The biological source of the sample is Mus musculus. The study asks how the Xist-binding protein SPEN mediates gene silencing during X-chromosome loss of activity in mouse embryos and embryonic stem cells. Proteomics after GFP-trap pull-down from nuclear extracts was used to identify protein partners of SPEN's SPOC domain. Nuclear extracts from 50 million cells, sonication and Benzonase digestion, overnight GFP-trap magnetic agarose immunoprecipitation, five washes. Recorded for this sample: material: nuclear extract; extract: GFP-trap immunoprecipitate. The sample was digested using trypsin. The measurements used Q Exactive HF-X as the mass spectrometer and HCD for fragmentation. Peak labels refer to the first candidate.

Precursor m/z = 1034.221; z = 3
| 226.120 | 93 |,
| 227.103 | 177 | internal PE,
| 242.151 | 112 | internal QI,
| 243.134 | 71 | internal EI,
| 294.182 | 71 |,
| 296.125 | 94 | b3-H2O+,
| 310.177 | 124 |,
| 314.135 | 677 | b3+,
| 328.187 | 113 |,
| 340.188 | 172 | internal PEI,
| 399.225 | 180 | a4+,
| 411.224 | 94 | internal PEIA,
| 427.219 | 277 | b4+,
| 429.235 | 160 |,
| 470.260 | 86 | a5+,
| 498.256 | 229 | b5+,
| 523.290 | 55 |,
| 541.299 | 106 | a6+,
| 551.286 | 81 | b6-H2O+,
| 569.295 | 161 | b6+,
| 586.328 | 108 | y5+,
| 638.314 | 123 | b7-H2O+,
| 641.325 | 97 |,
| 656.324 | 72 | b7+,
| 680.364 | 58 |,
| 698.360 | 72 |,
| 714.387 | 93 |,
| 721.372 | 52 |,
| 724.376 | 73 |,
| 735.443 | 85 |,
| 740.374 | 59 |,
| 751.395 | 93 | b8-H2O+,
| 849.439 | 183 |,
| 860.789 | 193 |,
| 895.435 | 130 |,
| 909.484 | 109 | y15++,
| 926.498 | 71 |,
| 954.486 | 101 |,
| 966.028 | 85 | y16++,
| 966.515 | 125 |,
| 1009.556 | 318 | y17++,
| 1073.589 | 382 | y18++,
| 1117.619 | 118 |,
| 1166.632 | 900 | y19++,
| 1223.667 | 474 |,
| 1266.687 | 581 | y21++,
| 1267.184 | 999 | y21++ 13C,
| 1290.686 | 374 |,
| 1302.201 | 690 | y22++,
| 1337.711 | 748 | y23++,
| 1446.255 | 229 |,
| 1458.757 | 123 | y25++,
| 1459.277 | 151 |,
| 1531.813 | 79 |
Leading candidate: SPEIAASLWQSLEYTQILQTVRVPSQR
Estimated probability: 0.90
PTMs: none | Monoisotopic mass: 3099.6353 Da | Bond coverage: 12 of 26 | Protein: MKIAA0225 protein (Nup205, Q6ZQG1) | Species: Mus musculus | Precursor neutral mass: 3099.641 Da